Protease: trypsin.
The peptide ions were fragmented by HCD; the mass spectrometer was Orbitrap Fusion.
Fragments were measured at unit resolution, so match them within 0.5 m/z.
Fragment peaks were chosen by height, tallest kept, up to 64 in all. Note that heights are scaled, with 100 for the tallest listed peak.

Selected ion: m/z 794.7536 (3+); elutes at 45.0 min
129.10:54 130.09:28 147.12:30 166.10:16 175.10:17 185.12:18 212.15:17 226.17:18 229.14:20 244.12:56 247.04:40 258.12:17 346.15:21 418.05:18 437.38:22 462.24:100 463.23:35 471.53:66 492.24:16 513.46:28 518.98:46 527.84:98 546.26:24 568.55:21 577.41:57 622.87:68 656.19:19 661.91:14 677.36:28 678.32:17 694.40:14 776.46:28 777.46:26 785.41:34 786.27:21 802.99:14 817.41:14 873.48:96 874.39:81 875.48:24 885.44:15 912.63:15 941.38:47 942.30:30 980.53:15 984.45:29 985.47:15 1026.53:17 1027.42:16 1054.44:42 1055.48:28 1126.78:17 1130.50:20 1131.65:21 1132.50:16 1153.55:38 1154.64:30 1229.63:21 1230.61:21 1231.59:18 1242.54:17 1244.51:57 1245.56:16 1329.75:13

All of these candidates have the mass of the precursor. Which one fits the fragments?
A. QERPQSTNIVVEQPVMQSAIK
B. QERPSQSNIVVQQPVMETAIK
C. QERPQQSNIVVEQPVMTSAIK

Candidate A, QERPQSTNIVVEQPVMQSAIK.

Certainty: 99%
Peak identities:
y1-H2O	129.10
y1	147.12
y3++	166.10
b2	258.12
y8++	437.38
b8++	471.53
b9++	527.84
y5	546.26
b10++	577.41
y6	677.36
y7	776.46
y8	873.48
b8	941.38
b8 13C	942.30
b18++ or a9	1026.53
b9	1054.44
b9 13C	1055.48
y10	1130.50
b10	1153.55
b10 13C	1154.64
y11	1229.63